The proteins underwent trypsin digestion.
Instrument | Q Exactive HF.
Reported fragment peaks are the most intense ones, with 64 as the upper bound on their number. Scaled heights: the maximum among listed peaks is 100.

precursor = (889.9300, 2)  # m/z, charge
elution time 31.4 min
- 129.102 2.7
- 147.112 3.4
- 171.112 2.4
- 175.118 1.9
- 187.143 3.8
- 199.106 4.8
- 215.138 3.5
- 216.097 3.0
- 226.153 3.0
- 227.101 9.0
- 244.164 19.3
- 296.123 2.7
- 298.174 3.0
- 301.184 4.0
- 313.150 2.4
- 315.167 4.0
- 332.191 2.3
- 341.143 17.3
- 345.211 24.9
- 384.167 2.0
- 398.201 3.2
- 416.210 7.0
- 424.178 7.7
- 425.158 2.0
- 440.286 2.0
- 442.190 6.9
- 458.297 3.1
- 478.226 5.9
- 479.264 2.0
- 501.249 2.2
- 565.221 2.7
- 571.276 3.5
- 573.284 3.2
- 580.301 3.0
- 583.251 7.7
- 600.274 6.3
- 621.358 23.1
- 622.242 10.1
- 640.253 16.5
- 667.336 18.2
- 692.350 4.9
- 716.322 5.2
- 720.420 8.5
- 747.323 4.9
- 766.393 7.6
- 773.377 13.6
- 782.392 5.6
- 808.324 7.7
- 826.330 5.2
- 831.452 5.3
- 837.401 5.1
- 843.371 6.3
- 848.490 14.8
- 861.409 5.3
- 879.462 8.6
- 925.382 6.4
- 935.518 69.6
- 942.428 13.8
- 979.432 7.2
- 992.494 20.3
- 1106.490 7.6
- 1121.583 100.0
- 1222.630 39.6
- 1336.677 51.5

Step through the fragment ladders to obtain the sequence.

The precursor, m/z 889.9300 with charge state 2+, has neutral mass 1777.845 Da.

y ions: C-terminus first, starting mass water plus a proton (19.018):
y1 147.112: +128.094 = K
y2 244.164: +97.052 = P
y3 345.211: +101.047 = T
y4 458.297: +113.086 = L/I
y5 621.358: +163.061 = Y
y6 720.420: +99.062 = V
y7 848.490: +128.070 = Q
y8 935.518: +87.028 = S
y9 1121.583: +186.065 = W
y10 1222.630: +101.047 = T
y11 1336.677: +114.047 = N
How far from the last y ion to MH+? 442.18 = a stretch of undetermined residues

Sequence with mass gaps: [442.18]NTWSQVYLTPK. L stands for leucine or isoleucine, which have the same mass.

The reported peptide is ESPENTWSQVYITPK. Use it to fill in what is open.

442.18 = ESPE (calculated 442.170)
Peptide mass: 1777.852 Da (calculated).

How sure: 0.99
Peak labels:
* 129.102 = y1-H2O
* 147.112 = y1
* 171.112 = int. TP-CO
* 187.143 = int. IT-CO
* 199.106 = int. TP
* 215.138 = int. IT
* 216.097 = int. NT
* 226.153 = y2-H2O
* 227.101 = int. PE
* 244.164 = y2
* 296.123 = b3-H2O
* 315.167 = int. SQV
* 341.143 = int. PEN
* 345.211 = y3
* 425.158 = b4-H2O
* 440.286 = y4-H2O
* 442.190 = int. PENT
* 458.297 = y4
* 478.226 = int. SQVY
* 621.358 = y5
* 640.253 = b6-H2O
* 720.420 = y6
* 773.377 = y13-NH3^2+
* 826.330 = b7-H2O
* 831.452 = y7-NH3
* 848.490 = y7
* 935.518 = y8
* 1121.583 = y9
* 1222.630 = y10
* 1336.677 = y11